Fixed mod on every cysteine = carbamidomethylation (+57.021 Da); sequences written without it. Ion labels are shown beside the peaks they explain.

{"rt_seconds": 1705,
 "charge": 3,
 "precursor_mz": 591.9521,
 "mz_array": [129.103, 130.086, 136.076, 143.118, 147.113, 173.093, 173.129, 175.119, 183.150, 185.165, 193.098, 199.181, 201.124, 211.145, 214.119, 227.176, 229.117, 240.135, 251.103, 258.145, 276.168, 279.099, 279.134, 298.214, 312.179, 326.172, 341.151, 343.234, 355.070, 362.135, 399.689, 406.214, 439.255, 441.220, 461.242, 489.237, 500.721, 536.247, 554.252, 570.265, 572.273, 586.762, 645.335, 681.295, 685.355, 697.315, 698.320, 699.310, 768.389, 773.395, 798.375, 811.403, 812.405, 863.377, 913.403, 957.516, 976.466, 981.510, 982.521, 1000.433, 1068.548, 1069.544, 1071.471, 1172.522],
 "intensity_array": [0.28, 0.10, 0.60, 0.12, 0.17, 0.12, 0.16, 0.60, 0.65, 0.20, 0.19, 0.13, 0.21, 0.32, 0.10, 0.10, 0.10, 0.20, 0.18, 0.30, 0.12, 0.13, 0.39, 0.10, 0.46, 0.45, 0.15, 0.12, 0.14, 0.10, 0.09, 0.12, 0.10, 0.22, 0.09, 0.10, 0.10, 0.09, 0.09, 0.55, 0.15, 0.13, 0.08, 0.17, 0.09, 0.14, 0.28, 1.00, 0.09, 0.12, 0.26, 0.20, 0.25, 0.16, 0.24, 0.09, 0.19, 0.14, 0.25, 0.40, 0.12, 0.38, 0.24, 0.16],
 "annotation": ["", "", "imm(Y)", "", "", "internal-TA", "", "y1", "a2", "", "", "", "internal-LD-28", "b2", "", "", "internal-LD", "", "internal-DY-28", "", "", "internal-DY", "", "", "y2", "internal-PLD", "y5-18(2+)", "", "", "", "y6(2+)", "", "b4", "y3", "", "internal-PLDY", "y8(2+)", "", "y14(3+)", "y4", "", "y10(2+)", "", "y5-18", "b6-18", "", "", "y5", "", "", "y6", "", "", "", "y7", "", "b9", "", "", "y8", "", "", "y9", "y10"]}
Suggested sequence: LPLDYTASDVEEEHR
Match probability: 0.99
Chemical formula: C76H116N20O29; Monoisotopic mass: 1772.8217 Da; Mass error: +7.2 ppm; Matched intensity: 58%; Backbone bonds with an ion: 13 of 14; Order not fixed by the main ion series: L3-D4

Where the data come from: Recorded for this sample: material: dried whole insect powder. The proteins had been digested by trypsin. The mass spectrometer was Q Exactive HF.